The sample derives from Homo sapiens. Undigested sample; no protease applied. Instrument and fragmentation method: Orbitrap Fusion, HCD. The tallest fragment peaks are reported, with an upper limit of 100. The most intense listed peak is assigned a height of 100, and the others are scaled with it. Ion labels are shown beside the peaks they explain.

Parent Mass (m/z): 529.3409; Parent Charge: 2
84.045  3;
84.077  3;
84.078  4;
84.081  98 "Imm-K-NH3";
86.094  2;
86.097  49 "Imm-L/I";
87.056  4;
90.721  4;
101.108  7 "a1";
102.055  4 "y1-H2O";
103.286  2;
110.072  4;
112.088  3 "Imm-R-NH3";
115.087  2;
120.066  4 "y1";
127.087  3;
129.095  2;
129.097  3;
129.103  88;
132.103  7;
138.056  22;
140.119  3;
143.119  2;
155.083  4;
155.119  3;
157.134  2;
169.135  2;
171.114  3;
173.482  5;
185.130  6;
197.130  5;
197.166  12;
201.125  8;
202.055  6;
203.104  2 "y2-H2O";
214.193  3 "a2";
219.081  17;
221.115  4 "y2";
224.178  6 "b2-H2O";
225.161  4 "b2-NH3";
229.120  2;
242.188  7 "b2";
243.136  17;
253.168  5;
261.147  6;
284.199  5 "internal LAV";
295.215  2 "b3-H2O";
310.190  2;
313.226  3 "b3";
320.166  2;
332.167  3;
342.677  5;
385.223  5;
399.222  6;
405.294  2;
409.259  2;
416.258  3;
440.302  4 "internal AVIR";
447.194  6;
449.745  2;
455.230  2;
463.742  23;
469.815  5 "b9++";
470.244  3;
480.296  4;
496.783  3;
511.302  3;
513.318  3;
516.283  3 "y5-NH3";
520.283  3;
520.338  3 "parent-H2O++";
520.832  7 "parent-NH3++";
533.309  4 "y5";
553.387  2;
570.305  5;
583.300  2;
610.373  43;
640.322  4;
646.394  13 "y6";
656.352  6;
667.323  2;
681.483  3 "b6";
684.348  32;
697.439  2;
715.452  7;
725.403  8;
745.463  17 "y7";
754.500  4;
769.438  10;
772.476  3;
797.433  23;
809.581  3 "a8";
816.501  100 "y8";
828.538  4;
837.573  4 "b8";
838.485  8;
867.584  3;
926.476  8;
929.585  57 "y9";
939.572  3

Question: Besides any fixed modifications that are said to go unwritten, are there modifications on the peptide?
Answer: None to report.

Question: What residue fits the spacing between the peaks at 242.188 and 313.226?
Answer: The two peaks differ by 71.038; this matches alanine (A), residue mass 71.037.

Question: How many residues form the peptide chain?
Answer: Its length is 10 residues.

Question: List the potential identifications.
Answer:
1. KLAVIRGVTT (99%)

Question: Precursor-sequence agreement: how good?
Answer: With a calculated m/z of 529.3400, the error comes to +1.6 ppm.

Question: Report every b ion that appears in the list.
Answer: b2, b3, b6, b8 and b9.

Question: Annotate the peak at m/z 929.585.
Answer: What appears at m/z 929.585 is y9, namely the last 9 residues (LAVIRGVTT), charge 1+.